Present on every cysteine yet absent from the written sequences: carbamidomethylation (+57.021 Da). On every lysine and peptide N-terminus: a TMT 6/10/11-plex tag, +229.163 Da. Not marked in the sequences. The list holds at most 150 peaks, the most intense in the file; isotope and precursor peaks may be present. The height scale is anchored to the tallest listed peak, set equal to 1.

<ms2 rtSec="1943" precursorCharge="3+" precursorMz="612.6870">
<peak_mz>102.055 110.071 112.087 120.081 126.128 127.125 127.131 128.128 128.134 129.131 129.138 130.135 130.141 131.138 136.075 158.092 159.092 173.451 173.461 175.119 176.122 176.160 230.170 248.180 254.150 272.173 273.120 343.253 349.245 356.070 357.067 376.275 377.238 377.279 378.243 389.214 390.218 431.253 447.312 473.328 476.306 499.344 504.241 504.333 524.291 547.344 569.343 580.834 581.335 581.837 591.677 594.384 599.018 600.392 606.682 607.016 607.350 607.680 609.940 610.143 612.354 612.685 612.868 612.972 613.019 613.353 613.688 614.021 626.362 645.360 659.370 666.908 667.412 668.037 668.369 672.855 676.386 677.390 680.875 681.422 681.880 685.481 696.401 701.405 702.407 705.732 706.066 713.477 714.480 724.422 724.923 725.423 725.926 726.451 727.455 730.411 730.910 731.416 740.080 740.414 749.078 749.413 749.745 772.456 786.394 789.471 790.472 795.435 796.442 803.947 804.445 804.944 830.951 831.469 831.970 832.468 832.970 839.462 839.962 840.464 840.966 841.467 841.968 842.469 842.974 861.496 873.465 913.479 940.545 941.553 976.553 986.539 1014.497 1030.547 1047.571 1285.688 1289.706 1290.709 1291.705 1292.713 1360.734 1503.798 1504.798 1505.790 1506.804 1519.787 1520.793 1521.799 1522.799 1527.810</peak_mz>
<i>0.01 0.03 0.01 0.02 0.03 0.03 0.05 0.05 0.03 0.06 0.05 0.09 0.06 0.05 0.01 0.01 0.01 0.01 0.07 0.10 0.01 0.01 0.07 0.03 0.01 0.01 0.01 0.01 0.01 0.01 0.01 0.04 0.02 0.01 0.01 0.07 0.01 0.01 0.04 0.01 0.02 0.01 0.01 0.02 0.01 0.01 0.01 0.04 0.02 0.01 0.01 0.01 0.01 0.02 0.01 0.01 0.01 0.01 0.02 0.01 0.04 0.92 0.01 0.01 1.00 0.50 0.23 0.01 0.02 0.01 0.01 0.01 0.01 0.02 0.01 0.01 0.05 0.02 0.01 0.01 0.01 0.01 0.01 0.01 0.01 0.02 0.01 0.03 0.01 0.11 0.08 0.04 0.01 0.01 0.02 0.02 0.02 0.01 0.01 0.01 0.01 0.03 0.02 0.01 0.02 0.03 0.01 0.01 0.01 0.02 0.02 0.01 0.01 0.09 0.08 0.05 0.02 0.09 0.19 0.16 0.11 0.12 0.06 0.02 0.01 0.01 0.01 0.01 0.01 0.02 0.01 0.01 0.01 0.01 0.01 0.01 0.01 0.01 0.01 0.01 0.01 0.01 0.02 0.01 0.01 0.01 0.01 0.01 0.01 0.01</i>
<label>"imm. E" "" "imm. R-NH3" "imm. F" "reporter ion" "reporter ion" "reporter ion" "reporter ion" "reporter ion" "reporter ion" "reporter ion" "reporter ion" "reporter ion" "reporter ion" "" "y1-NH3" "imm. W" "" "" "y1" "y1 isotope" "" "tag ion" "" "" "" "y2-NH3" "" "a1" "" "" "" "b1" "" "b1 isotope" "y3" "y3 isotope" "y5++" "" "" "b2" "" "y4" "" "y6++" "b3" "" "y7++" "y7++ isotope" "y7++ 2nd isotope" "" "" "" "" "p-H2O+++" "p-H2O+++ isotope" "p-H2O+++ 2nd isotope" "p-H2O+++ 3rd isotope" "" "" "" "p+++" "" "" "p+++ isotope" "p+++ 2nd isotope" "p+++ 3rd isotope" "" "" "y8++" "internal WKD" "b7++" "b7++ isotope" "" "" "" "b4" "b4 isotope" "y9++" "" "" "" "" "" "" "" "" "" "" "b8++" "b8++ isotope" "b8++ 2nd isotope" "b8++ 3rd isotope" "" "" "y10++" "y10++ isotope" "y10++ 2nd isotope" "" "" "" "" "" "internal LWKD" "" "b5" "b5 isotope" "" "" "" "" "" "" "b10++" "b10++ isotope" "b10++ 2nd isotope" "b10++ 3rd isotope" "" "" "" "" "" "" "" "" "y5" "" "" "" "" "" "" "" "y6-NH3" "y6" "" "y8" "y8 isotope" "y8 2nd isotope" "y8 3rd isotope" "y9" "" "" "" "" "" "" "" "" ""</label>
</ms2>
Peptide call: FVAELWKDVDR 99%
Molecular formula: C80[13C]8H136N18[15N]2O22; Matched intensity: 72%; Observed mass: 1835.039 Da; Residues the ladder does not order: V9-D10

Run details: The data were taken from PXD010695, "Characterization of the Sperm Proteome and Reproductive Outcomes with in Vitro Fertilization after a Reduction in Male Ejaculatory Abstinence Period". The sample material stems from Homo sapiens. The sample: material: sperm from semen; clinical group: normal. Digestion of the proteins employed trypsin. Instrument: Orbitrap Fusion; fragmentation: HCD.